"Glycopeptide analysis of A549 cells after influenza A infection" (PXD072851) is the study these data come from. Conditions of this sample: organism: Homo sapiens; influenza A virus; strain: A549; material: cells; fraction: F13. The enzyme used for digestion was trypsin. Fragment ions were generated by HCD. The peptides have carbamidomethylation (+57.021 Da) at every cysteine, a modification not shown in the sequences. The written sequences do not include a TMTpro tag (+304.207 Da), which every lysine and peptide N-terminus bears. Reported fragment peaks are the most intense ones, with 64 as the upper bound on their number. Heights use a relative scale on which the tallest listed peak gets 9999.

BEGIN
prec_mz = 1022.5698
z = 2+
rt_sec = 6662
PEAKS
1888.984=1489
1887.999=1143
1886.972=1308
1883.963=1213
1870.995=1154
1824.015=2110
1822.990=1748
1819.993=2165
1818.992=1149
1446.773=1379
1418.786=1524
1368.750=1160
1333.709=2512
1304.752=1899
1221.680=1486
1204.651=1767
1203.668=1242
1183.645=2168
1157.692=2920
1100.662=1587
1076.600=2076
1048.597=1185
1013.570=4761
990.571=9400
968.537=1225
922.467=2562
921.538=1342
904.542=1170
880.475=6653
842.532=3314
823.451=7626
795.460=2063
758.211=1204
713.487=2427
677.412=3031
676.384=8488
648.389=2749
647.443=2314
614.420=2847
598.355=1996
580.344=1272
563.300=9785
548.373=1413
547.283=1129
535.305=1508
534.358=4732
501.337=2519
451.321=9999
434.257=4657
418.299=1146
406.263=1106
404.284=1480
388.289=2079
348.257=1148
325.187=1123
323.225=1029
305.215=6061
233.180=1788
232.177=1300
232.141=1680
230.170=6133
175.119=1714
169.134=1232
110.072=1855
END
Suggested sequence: EEIFGPVQQ[+0.9840]IM[+15.9949]K (prob. 85%) or EEIFGPVQ[+0.9840]QIM[+15.9949]K (prob. 10%)
Chemical formula: C80[13C]14H152N16[15N]4O27S
Monoisotopic mass: 2043.1208 Da
Mass error: +2.1 ppm
Explained intensity: 64%
Cleavages seen: 10 of 11
Taxon: Homo sapiens
Neutral mass: 2043.125 Da
Residues the ladder does not order: P6-V7
Peak annotations, assuming the first: 305.215 -> cleaved tag, 325.187 -> int PVQ, 406.263 -> a1, 434.257 -> b1, 451.321 -> y1, 534.358 -> y2-CH4SO, 535.305 -> a2, 563.300 -> b2, 580.344 -> y2-H2O, 598.355 -> y2, 647.443 -> y3-CH4SO, 648.389 -> a3, 676.384 -> b3, 795.460 -> a4, 823.451 -> b4, 880.475 -> b5, 904.542 -> y5-CH4SO, 968.537 -> y5, 990.571 -> precursor-CH4SO++, 1013.570 -> precursor-H2O++, 1048.597 -> a7, 1076.600 -> b7, 1100.662 -> y7-CH4SO, 1157.692 -> y8-CH4SO, 1204.651 -> b8, 1221.680 -> y8, 1304.752 -> y9-CH4SO, 1333.709 -> b9, 1368.750 -> y9, 1418.786 -> a10, 1446.773 -> b10